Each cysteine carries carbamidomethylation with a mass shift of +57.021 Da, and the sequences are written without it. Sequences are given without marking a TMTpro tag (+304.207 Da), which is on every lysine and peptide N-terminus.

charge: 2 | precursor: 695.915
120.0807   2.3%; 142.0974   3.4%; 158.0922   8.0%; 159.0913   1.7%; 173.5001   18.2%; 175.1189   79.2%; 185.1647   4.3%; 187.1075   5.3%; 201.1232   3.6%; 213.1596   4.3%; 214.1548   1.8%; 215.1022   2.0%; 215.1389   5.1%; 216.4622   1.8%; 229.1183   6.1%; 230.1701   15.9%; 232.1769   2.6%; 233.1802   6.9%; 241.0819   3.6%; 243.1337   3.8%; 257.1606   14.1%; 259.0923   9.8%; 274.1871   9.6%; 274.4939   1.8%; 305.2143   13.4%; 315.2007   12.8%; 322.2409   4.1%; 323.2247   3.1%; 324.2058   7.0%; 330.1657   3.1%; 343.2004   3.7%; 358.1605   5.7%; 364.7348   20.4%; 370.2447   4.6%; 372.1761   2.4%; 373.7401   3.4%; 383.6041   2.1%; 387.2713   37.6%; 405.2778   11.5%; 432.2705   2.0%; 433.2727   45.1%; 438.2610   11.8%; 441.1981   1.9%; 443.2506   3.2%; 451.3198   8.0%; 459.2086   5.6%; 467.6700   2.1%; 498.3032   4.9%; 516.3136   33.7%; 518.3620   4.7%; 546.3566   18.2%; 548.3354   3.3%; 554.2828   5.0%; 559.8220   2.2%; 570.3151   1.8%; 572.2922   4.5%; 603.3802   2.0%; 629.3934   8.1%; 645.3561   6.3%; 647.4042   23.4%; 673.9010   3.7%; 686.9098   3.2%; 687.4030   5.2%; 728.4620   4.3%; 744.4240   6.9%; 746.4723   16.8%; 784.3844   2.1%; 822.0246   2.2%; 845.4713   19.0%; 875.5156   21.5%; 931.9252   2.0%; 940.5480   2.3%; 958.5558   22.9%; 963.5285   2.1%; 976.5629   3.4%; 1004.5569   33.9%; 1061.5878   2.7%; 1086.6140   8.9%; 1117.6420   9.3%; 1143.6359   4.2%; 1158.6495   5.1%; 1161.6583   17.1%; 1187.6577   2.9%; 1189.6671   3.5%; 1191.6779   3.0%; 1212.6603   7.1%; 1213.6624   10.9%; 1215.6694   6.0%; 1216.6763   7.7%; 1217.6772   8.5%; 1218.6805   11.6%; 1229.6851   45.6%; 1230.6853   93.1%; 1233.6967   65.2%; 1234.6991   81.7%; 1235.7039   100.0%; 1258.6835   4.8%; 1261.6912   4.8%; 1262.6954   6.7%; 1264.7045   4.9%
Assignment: QITVEELVR
Certainty: almost certain
Other contenders: none found
Formula: C55[13C]7H108N14[15N]2O19; Explained intensity: 40%; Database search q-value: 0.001; Organism: Rattus norvegicus; Precursor neutral mass: 1389.815 Da; Order not shown by the fragments: none
Peak annotations: 175.1189 (y(1)), 433.2727 (b(1)), 387.2713 (y(3)), 1004.5569 (b(6)), 516.3136 (y(4)), 647.4042 (b(3)), 958.5558 (y(8)), 875.5156 (b(5)), 845.4713 (y(7)), 546.3566 (b(2)), 746.4723 (b(4)), 257.1606 (y(2)-NH3), 305.2143 (whole tag), 405.2778 (a(1)), 274.1871 (y(2)), 1117.6420 (b(7)), 629.3934 (b(3)-H2O), 158.0922 (y(1)-NH3), 744.4240 (y(6)), 645.3561 (y(5)), 358.1605 (internal-VEE), 459.2086 (internal-TVEE), 687.4030 (prec-NH3++), 498.3032 (y(4)-H2O), 518.3620 (a(2)), 370.2447 (y(3)-NH3), 728.4620 (b(4)-H2O), 976.5629 (a(6)), 686.9098 (prec-H2O++), 443.2506 (internal-ITVE), 330.1657 (internal-TVE), 372.1761 (internal-EEL), 940.5480 (y(8)-H2O)

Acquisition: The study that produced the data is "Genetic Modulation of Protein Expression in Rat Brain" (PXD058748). The sample was prepared from Rattus norvegicus. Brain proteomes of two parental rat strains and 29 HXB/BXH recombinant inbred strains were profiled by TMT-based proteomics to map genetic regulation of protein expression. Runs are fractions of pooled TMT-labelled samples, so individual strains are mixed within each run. Sample conditions: material: whole brain. The peptides come from proteins digested with trypsin. Fragment spectra were generated by HCD and measured on Orbitrap Fusion.